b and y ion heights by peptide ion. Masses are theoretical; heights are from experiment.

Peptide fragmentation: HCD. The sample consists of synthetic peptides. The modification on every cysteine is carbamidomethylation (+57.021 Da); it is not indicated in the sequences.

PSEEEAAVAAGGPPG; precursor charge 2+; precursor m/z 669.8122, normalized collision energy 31
173.092=24 "y2"
185.092=2 "b2"
270.145=100 "y3"
314.135=4 "b3"
327.166=11 "y4"
384.188=8 "y5"
443.177=9 "b4"
455.225=9 "y6"
526.262=21 "y7"
572.220=10 "b5"
625.330=3 "y8"
643.257=8 "b6"
714.294=20 "b7"
813.362=11 "b8"
884.400=5 "b9"
955.437=2 "b10"
1069.480=8 "b12"

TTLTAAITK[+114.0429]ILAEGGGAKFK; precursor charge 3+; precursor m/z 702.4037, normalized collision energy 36
147.113=14 "y1"
203.103=42 "b2"
294.181=18 "y2"
422.276=10 "y3"
559.309=8 "b6"
607.356=13 "y6"
664.378=61 "y7"
666.885=7 "y12(2+)"
717.409=18 "y13(2+)"
773.951=13 "y14(2+)"
793.420=38 "y8"
809.470=17 "y15(2+)"
844.988=10 "y16(2+)"
864.457=88 "y9"
895.512=15 "y17(2+)"
977.541=100 "y10"
1090.625=57 "y11"
1332.763=11 "y12"
1433.811=19 "y13"

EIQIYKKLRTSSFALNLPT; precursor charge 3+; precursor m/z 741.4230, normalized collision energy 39
120.066=1 "y1"
217.118=100 "y2"
243.134=6 "b2"
330.202=2 "y3"
371.193=32 "b3"
484.277=5 "b4"
775.435=2 "y7"
797.951=4 "b13(2+)"
833.470=8 "b14(2+)"
890.012=2 "b15(2+)"
947.033=5 "b16(2+)"

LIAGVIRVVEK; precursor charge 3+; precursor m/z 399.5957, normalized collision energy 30
147.113=22 "y1"
227.175=13 "b2"
276.155=10 "y2"
372.242=2 "y6(2+)"
375.224=2 "y3"
421.777=6 "y7(2+)"
450.287=21 "y8(2+)"
474.292=2 "y4"
485.806=100 "y9(2+)"
542.348=15 "y10(2+)"
630.393=6 "y5"
743.477=14 "y6"
899.567=15 "y8"
970.604=7 "y9"

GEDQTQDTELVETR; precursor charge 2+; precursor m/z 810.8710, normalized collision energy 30
175.119=12 "y1"
187.071=40 "b2"
276.167=50 "y2"
302.098=26 "b3"
405.209=96 "y3"
430.157=16 "b4"
504.278=46 "y4"
531.205=19 "b5"
596.296=4 "y10(2+)"
617.362=39 "y5"
659.263=5 "b6"
746.404=32 "y6"
847.452=54 "y7"
962.479=100 "y8"
1090.537=79 "y9"
1191.585=89 "y10"
1319.644=5 "y11"
1434.671=6 "y12"

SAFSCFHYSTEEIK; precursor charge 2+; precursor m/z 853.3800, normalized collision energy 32
147.113=100 "y1"
159.076=37 "b2"
260.197=90 "y2"
306.145=46 "b3"
389.239=20 "y3"
393.177=19 "b4"
503.746=10 "y8(2+)"
518.282=12 "y4"
553.208=4 "b5"
577.280=7 "y9(2+)"
619.330=20 "y5"
657.295=26 "y10(2+)"
659.264=4 "b11(2+)"
700.276=6 "b6"
700.811=60 "y11(2+)"
706.362=64 "y6"
774.345=74 "y12(2+)"
809.864=19 "y13(2+)"
837.335=54 "b7"
869.425=95 "y7"
1000.398=43 "b8"
1006.484=90 "y8"
1087.430=21 "b9"
1153.552=55 "y9"
1188.478=12 "b10"
1313.583=34 "y10"
1317.521=30 "b11"
1400.615=52 "y11"
1446.563=85 "b12"
1547.683=13 "y12"
1559.647=19 "b13"